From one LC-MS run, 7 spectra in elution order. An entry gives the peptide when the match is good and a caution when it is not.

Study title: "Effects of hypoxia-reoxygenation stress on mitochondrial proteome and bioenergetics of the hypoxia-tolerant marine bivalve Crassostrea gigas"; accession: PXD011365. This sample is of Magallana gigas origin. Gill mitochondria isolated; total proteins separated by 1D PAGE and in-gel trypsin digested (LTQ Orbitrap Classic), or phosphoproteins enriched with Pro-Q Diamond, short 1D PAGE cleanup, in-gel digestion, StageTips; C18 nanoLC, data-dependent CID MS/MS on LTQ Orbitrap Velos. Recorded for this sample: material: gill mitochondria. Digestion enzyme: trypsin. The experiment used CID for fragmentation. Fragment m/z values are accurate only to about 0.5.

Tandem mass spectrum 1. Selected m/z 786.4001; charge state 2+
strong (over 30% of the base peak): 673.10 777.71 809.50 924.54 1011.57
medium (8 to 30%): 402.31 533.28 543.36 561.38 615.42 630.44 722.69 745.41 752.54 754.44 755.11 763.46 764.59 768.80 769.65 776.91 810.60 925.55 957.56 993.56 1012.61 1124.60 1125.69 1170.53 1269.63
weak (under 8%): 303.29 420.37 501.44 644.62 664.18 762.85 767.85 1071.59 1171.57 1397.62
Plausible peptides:
1. AGVGYLSN(deam)GHNVVQR - 99%
What each peak is: y2 at 303.29, y3 at 402.31, a5 at 420.37, y4 at 501.44, a6 at 533.28, b6-H2O at 543.36, b6 at 561.38, y5 at 615.42, b7-H2O at 630.44, y11²⁺ at 644.62, y12²⁺ at 673.10, y13²⁺ at 722.69, b8-H2O at 745.41, y6 at 752.54, b8 at 763.46, b8 M+1 at 764.59, p-H2O²⁺ at 777.71, y7 at 809.50, y7 M+1 at 810.60, y8 at 924.54, y8 M+1 at 925.55, b10 at 957.56, y9-H2O at 993.56, y9 at 1011.57, y9 M+1 at 1012.61, b11 at 1071.59, y10 at 1124.60, y10 M+1 at 1125.69, b12 at 1170.53, b12 M+1 at 1171.57, b13 at 1269.63, b14 at 1397.62

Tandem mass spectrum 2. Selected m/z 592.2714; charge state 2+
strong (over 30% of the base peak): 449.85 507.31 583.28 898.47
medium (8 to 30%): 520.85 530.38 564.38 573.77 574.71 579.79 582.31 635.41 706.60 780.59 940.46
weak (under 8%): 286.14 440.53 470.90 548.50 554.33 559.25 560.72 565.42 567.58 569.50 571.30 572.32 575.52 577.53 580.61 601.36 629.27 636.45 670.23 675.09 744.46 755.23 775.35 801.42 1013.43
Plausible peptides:
1. GLDPGN(deam)GYSFR - 98%
What each peak is: b3 at 286.14, y8²⁺ at 449.85, y9²⁺ at 507.31, y4-H2O at 554.33, y4 at 572.32, p-H2O²⁺ at 583.28, y5 at 629.27, y6 at 744.46, b8 at 775.35, y7 at 801.42, y8 at 898.47, y9 at 1013.43

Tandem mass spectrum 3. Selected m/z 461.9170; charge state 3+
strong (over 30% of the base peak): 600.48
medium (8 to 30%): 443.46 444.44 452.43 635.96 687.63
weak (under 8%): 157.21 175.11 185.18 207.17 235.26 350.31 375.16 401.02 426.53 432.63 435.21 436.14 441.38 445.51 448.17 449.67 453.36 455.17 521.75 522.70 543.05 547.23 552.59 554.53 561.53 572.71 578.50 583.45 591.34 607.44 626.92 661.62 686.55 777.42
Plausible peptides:
1. LAN(deam)GHLGISFTPR - 90%
What each peak is: y1 at 175.11, b2 at 185.18, y10²⁺ at 543.05, y11²⁺ at 600.48, y12²⁺ at 635.96

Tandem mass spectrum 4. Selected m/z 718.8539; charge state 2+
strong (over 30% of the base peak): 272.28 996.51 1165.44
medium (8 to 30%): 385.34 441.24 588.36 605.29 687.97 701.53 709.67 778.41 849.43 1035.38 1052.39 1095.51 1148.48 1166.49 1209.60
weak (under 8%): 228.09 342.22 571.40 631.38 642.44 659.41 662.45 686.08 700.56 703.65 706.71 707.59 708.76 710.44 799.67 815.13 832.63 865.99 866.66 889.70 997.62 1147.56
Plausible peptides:
1. NLNVFAM(ox)DMIPR - 95%
What each peak is: b2 at 228.09, y2 at 272.28, b3 at 342.22, y3 at 385.34, b4 at 441.24, b5-NH3 at 571.40, b5 at 588.36, y10²⁺ at 605.29, y5 at 631.38, b6-NH3 at 642.44, b6 at 659.41, p-H2O²⁺ at 709.67, y6 at 778.41, y7 at 849.43, y8 at 996.51, y8 M+1 at 997.62, b9-NH3 at 1035.38, b9 at 1052.39, y9 at 1095.51, b10-H2O at 1147.56, b10-NH3 at 1148.48, b10 at 1165.44, b10 M+1 at 1166.49, y10 at 1209.60

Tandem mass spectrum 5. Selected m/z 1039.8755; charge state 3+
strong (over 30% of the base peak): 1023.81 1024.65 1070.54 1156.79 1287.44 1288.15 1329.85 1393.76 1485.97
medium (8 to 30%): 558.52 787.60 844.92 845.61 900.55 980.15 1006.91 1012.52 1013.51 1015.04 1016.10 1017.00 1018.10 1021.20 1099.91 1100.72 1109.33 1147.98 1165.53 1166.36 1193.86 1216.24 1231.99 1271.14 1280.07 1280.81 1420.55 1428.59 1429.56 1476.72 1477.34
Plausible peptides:
1. SRSELEQQSIDTANTSEAVGLITQVQALK isolated at M+1 - 90%
What each peak is: y5 at 558.52, y7 at 787.60, y8 at 900.55, y19²⁺ at 980.15, y9 at 1013.51, b19-H2O²⁺ at 1015.04, b19²⁺ at 1023.81, y10 at 1070.54, b21²⁺ at 1109.33, b22-H2O²⁺ at 1156.79, b22²⁺ at 1165.53, b23²⁺ at 1216.24, b24-H2O²⁺ at 1271.14, b24²⁺ at 1280.07, b25²⁺ at 1329.85, y26²⁺ or b26²⁺ at 1393.76, b27²⁺ at 1429.56, b28-H2O²⁺ at 1476.72, b28²⁺ at 1485.97

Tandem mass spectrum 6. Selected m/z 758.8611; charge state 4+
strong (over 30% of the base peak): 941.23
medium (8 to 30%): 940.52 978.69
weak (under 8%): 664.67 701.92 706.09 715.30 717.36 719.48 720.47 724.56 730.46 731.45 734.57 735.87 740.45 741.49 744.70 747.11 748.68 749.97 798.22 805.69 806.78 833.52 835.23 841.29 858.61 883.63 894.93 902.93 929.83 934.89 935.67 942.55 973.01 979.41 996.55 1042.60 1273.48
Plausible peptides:
1. VLN(deam)GEYDHIPEVAFYMVGHIEEVDQK - 80%
2. anything else - 20%
What each peak is: y14²⁺ at 833.52, b16²⁺ at 940.52, y25³⁺ at 978.69, b9 at 1042.60

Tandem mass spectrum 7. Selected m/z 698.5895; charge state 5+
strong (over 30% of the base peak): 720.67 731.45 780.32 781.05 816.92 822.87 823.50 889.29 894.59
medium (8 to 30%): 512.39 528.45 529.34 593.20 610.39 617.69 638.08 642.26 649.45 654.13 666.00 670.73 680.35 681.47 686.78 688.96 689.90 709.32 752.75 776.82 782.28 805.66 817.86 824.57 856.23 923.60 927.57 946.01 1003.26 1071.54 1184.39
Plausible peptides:
1. VVAVIGAVVDVQFDDALPQILN(deam)ALEVKDRQPR - 60%
2. VVAVIGAVVDVQFDDALPQILNALEVKDRQ(deam)PR - 15%
3. anything else - 25%
The site of the modification is ambiguous.
What each peak is (first sequence): b7 at 610.39, b8 at 709.32, y12²⁺ at 720.67, y19³⁺ at 731.45, y21³⁺ at 823.50, y23³⁺ at 894.59, b10 at 923.60, y16²⁺ at 946.01